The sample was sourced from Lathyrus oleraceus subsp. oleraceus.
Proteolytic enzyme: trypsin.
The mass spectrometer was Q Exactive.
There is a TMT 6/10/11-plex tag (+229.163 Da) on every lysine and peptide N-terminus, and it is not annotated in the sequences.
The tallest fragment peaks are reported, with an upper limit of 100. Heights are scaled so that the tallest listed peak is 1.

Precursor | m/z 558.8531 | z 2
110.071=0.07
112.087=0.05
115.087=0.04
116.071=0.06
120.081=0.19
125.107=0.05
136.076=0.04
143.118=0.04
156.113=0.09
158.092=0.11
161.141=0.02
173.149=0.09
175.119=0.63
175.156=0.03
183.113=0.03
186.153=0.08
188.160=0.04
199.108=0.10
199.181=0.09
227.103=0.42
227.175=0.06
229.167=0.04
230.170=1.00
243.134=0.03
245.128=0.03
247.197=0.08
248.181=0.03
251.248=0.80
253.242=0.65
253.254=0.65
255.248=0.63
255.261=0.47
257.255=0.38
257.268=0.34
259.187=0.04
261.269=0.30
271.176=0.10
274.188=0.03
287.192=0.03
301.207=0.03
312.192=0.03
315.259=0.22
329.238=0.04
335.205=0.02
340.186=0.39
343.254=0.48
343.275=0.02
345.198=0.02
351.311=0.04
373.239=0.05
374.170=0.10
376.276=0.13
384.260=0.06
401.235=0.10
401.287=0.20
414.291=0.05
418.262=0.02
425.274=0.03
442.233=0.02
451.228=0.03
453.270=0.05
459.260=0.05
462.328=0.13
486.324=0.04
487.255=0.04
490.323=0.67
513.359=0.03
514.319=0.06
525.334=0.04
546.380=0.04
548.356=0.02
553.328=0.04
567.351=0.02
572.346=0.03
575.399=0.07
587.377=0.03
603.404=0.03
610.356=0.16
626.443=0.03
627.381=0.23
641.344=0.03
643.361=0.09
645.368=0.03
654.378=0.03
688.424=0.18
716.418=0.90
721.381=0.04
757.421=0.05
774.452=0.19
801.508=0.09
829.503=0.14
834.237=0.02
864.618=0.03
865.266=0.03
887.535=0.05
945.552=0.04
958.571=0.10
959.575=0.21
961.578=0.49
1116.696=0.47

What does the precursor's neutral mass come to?
The m/z less the proton mass (1.00728), all multiplied by 2, is 1115.692 Da.

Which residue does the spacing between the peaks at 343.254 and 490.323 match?
The gap is 147.069, which matches phenylalanine (F), residue mass 147.068.

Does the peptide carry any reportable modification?
No modification to report.

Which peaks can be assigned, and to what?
{"112.087": "immonium R-NH3", "120.081": "immonium F", "158.092": "y1-NH3", "175.119": "y1", "230.170": "tag ion", "271.176": "y2-NH3", "315.259": "a1", "340.186": "int. PEI", "343.254": "b1", "374.170": "int. FPE", "384.260": "y3-NH3", "401.287": "y3", "453.270": "int. PEII", "462.328": "a2", "487.255": "int. FPEI", "490.323": "b2", "587.377": "b3", "610.356": "y5-NH3", "627.381": "y5", "688.424": "a4", "716.418": "b4", "757.421": "y6-NH3", "774.452": "y6", "801.508": "a5", "829.503": "b5", "1116.696": "precursor"}

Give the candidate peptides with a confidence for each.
{"LFPEIIR": 0.98}

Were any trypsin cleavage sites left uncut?
No, none.